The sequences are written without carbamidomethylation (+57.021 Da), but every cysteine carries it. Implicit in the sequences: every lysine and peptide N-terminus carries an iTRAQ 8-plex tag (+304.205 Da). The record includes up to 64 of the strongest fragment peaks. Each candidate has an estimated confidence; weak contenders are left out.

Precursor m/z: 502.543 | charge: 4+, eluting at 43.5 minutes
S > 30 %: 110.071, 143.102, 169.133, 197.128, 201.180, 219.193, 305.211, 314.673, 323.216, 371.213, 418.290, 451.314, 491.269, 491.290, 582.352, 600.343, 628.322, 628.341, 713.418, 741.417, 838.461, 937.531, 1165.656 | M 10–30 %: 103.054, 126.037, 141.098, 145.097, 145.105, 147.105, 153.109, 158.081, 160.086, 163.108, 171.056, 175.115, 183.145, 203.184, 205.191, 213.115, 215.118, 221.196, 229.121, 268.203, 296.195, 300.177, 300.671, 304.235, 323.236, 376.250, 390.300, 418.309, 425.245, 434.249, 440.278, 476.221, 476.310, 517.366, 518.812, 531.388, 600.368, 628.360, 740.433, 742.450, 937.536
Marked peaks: 110.07: immonium H, 296.20: PVV internal, 305.21: whole tag, 314.67: b3²⁺, 371.21: b4²⁺, 434.25: b1, 451.31: y1, 491.27: b2, 518.81: b7²⁺, 582.35: y2, 600.34: a3, 628.34: b3, 713.42: b10²⁺, 741.42: b4, 838.46: b5, 937.54: b6, 1165.66: b8
Matches:
1. EGHLPVVEFLMK [firm]
PTMs: only the fixed ones; Elemental formula: C79[13C]14H151N21[15N]2O23S; Calculated monoisotopic mass: 2006.1484 Da; Intensity explained: 40%; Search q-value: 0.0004; Residues whose order the peaks leave open: F9-L10

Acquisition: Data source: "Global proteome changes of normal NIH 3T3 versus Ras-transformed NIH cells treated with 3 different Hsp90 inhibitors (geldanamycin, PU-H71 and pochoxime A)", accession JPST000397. Sample species: Mus musculus. Experimental condition: material: cultured fibroblast cells; time: 24 h treatment; medium: DMEM with 10% fetal bovine serum; mixed in run: normal NIH-3T3 and Ras-transformed NIH-3T3 cells treated with vehicle (DMSO), geldanamycin, PU-H71 or pochoxime A. Protease: trypsin. Mass spectrometer used: TripleTOF 5600.